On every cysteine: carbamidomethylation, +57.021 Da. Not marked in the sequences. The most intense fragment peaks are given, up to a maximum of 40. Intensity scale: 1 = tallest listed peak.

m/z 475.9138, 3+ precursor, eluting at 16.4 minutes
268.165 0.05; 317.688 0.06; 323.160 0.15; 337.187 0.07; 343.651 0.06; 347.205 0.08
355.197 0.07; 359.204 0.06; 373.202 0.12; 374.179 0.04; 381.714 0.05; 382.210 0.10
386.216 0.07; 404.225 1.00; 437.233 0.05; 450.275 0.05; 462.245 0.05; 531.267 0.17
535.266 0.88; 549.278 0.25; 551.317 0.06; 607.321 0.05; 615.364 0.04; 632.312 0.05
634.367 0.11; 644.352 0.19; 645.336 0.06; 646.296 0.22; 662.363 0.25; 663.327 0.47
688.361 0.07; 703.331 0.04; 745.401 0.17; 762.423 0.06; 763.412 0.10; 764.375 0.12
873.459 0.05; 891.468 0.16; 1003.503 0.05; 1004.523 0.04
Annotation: 268.165: int(PIG), 323.160: y6-H2O^2+, 347.205: y3, 355.197: int(PIGS), 373.202: b8-H2O^2+, 374.179: y7-NH3^2+, 382.210: b8^2+, 386.216: y4-H2O, 404.225: y4, 437.233: b9-H2O^2+, 462.245: b5, 531.267: b6-H2O, 535.266: y5, 549.278: b6, 607.321: y12-H2O^2+, 634.367: a7, 644.352: b7-H2O, 646.296: y6-NH3, 662.363: b7, 663.327: y6, 745.401: b8-H2O, 763.412: b8, 764.375: y7, 873.459: b9-H2O, 891.468: b9, 1003.503: y10-H2O
Call: GHPIGSLTQMGTAR - 99%
Mods: none
Explained intensity: 86%
Bonds covered: 7 of 13
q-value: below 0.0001
Protein: Myo-inositol-1-phosphate synthase (MXAN_0452, Q1DF51)
Residues: 40-53
Order taken from the database: G1-G5, T12-R14

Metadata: Sampled organism(s): Myxococcus xanthus DK 1622. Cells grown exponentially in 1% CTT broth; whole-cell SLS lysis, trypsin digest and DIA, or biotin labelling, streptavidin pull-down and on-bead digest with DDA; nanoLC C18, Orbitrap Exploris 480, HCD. Sample details: strain: DK1622 background; material: cells. Protease: trypsin. The spectra come from Orbitrap Exploris 480, and fragmentation was by HCD.